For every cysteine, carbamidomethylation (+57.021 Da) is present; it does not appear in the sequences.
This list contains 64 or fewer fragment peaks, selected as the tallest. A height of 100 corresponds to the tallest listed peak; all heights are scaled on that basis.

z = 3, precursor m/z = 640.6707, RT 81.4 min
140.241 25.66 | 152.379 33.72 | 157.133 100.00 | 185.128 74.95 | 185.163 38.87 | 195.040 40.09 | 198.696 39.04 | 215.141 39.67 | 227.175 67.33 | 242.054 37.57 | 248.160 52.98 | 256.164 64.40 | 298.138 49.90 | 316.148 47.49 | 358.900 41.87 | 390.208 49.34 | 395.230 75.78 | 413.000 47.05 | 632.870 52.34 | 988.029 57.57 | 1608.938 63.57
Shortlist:
1) ALALNDDTLLENLEFTK	good
Mods: none | Elemental formula: C85H138N20O30 | Mass error: +0.8 ppm | Explained intensity: 33% | Backbone bonds with an ion: 4 of 16 | From protein: Essential for maintenance of the cell wall protein 1 (MMYC01_201710, A0A175WF52) | Residues: 306-322 | Stretches of unproven order: A1-L2, L4-E14, T16-K17
Ions assigned:
m/z 157.133: a2
m/z 185.128: b2
m/z 248.160: y2
m/z 256.164: b3
m/z 395.230: y3

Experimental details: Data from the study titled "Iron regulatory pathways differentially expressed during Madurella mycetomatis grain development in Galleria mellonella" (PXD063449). The sample was taken from Madurella mycetomatis. Cleaved with trypsin. Spectra were recorded on Q Exactive using HCD fragmentation.